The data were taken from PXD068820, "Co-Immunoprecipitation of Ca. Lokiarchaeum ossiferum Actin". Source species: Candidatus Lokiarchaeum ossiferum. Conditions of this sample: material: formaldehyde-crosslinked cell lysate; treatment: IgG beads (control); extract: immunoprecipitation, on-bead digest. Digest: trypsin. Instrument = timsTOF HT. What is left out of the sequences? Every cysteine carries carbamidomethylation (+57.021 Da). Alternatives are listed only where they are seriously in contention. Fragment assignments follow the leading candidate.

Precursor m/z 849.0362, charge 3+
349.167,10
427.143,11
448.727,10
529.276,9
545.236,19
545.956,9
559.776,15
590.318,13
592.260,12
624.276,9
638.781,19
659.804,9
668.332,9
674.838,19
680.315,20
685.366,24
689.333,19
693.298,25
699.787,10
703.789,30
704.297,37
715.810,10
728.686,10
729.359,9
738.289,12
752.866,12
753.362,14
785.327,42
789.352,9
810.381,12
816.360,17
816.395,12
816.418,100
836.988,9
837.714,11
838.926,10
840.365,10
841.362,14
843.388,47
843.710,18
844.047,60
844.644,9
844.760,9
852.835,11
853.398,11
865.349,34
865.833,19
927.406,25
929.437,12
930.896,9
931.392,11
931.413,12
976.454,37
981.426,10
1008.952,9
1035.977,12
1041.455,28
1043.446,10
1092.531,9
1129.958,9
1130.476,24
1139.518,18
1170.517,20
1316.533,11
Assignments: 590.318 = y(5)+; 816.418 = y(7)+; 976.454 = y(8)+; 1139.518 = y(9)+; 1129.958 = y(17)++; 929.437 = b(8)+; 545.236 = b(9)++; 703.789 = b(11)++; 785.327 = b(12)++; 865.349 = b(13)++; 704.297 = b(11)++ M+1
Peptide matches:
1) TGKPTCHFCWMYCPENTVTR | 0.90
PTMs: only the fixed ones
Error: +2.4 ppm
Matched intensity: 31%
Cleavages seen: 7 of 19
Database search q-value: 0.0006
Residues the ladder does not order: T1-K3, P4-F8, W10-M11, P14-E15, N16-R20